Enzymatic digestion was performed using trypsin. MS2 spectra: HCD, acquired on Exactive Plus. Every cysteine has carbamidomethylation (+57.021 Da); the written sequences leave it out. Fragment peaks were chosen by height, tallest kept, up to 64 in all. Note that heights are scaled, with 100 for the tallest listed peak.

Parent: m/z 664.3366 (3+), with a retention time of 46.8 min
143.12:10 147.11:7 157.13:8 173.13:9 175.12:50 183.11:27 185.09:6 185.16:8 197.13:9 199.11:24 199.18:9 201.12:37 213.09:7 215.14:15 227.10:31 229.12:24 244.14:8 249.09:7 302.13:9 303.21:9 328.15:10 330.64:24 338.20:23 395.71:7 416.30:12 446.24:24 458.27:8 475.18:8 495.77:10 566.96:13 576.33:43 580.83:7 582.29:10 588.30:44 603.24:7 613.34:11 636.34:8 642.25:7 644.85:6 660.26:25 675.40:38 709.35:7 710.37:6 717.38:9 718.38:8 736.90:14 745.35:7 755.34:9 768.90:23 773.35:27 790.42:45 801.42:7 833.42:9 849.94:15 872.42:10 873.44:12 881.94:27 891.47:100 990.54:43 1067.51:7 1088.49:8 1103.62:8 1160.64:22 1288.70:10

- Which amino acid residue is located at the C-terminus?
  Arginine, symbol R.

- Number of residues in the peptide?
  Number of residues: 17.

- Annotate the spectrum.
  175.12 -> y(1); 185.09 -> DP-CO internal; 199.11 -> PE-CO internal; 201.12 -> a(2); 213.09 -> DP internal; 227.10 -> PE internal; 229.12 -> b(2); 249.09 -> TM[+15.9949] internal; 303.21 -> y(2); 328.15 -> PET internal; 338.20 -> y(5)++; 395.71 -> y(6)++; 416.30 -> y(3); 446.24 -> y(7)++; 475.18 -> PETM[+15.9949] internal; 495.77 -> y(8)++; 576.33 -> y(4); 580.83 -> y(10)++; 588.30 -> y(15)+++; 603.24 -> PETM[+15.9949]Q internal; 636.34 -> y(11)-NH3++; 644.85 -> y(11)++; 660.26 -> PETM[+15.9949]QG internal; 675.40 -> y(5); 718.38 -> y(12)++; 736.90 -> y(13)-CH4SO++; 768.90 -> y(13)++; 790.42 -> y(6); 801.42 -> y(14)-CH4SO++; 833.42 -> y(14)++; 849.94 -> y(15)-CH4SO++; 873.44 -> y(15)-NH3++; 881.94 -> y(15)++; 891.47 -> y(7); 990.54 -> y(8); 1103.62 -> y(9); 1160.64 -> y(10); 1288.70 -> y(11)

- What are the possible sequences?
  LDPETM[+15.9949]QGLVTDVCLKR
Probability correct: 99%
Runners-up: -